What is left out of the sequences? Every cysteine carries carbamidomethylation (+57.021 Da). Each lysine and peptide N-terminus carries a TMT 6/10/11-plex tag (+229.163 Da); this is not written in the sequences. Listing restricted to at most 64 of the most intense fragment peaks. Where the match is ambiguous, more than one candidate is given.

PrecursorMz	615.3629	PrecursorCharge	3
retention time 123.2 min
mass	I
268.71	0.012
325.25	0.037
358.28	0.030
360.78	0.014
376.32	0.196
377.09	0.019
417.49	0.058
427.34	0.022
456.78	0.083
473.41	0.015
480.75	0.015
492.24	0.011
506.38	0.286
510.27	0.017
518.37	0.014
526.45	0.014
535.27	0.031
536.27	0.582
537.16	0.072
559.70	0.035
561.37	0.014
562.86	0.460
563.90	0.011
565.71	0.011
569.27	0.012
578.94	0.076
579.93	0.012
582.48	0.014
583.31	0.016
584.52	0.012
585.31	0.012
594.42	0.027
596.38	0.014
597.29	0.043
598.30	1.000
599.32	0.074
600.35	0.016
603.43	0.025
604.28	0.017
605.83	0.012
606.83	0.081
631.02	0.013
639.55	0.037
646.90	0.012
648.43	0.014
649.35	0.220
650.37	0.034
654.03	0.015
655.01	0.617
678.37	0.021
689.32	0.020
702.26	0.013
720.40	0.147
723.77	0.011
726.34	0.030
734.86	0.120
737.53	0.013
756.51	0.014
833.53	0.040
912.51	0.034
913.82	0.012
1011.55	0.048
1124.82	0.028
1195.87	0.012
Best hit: QPALSDAVLALCK (firm)
Mods: only the fixed ones
Calculated mass: 1843.0643 Da
Share of listed intensity explained: 83%
Backbone bonds with an ion: 8 of 12
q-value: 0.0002
Order taken from the database: Q1-L4, D6-A7
Fragment matches: 598.30 b_10++, 655.01 b_11++, 536.27 y_2, 562.86 b_9++, 506.38 b_8++, 649.35 y_3, 376.32 y_1, 720.40 y_4, 734.86 b_12++ or y_12-H2O++, 456.78 b_7++, 537.16 y_2 13C, 417.49 y_5++, 1011.55 b_8, 833.53 y_5, 325.25 y_3++, 639.55 b_4, 559.70 y_8++, 650.37 y_3 13C, 912.51 b_7, 1124.82 b_9, 594.42 y_9-H2O++, 603.43 y_9++, 427.34 a_2

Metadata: The sample comes from Paratrimastix pyriformis. The peptides result from digestion with trypsin. The mass spectrometer used was Orbitrap Fusion, with CID as the fragmentation method. Expect fragment mass errors of up to 0.5 m/z.